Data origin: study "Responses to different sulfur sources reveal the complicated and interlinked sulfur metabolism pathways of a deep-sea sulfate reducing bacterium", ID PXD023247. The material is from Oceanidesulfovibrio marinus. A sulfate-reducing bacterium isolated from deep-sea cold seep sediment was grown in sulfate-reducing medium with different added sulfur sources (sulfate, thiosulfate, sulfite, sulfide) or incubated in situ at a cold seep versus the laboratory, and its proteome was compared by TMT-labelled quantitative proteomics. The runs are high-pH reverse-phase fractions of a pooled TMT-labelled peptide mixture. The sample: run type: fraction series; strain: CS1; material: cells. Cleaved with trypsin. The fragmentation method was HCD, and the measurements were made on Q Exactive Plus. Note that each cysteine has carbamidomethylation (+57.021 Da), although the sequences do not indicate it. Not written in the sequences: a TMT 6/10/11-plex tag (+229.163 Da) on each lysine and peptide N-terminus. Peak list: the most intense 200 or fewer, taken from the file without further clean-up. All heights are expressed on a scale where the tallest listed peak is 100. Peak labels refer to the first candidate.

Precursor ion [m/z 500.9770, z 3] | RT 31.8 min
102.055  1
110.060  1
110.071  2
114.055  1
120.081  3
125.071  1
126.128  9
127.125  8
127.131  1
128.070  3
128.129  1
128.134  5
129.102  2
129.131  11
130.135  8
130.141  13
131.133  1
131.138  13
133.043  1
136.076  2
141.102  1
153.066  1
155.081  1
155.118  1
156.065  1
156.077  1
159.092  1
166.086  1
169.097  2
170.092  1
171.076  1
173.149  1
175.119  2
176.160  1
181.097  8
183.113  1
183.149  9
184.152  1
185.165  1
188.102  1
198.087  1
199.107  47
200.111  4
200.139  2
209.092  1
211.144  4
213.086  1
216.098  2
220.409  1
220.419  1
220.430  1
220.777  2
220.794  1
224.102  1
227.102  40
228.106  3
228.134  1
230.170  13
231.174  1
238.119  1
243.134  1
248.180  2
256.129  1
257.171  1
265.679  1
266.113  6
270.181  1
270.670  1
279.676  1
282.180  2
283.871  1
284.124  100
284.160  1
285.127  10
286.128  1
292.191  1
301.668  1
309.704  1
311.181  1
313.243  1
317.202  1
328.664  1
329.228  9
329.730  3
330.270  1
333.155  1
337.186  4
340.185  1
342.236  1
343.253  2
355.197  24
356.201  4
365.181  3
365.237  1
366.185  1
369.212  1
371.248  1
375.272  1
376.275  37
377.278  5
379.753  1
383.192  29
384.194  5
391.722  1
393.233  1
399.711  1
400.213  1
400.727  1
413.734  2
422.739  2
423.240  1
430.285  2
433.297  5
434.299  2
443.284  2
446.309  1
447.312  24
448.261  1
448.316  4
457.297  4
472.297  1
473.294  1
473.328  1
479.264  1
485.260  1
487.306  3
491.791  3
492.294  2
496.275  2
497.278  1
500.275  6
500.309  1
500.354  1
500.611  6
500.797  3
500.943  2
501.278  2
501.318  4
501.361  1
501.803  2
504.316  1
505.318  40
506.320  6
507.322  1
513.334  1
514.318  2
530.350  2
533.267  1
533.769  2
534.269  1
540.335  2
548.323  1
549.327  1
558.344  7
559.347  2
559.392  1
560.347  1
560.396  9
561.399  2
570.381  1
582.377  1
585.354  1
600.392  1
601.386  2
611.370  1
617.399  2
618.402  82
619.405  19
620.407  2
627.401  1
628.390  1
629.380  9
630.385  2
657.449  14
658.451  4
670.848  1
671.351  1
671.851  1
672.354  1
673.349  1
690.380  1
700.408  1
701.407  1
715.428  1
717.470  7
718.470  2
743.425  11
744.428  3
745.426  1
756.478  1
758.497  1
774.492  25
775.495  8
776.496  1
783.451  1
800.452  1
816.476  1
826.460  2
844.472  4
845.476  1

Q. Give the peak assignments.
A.
126.128 reporter
127.125 reporter
127.131 reporter
128.129 reporter
128.134 reporter
129.131 reporter
130.135 reporter
130.141 reporter
131.133 reporter
131.138 reporter
230.170 tag ion
231.174 tag ion+i
282.180 internal PLA
329.228 y(4)²⁺
329.730 y(4)²⁺+i
343.253 b(1)
376.275 y(1)
377.278 y(1)+i
379.753 y(5)²⁺
430.285 y(2)-NH3
447.312 y(2)
448.316 y(2)+i
457.297 b(2)
472.297 y(7)²⁺
530.350 a(3)
540.335 b(3)-H2O
558.344 b(3)
559.347 b(3)+i
560.347 b(3)+2i
560.396 y(3)
561.399 y(3)+i
601.386 a(4)
611.370 b(4)-H2O
629.380 b(4)
630.385 b(4)+i
657.449 y(4)
658.451 y(4)+i
715.428 a(5)
743.425 b(5)
744.428 b(5)+i
745.426 b(5)+2i
758.497 y(5)
816.476 a(6)
826.460 b(6)-H2O
844.472 b(6)
845.476 b(6)+i

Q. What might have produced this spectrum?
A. {"LNTANTPLAK": "almost certain, 99%"}

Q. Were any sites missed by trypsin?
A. No, none.

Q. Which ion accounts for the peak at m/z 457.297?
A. Peak at m/z 457.297, assigned b(2): the first 2 residues (LN), charge 1+.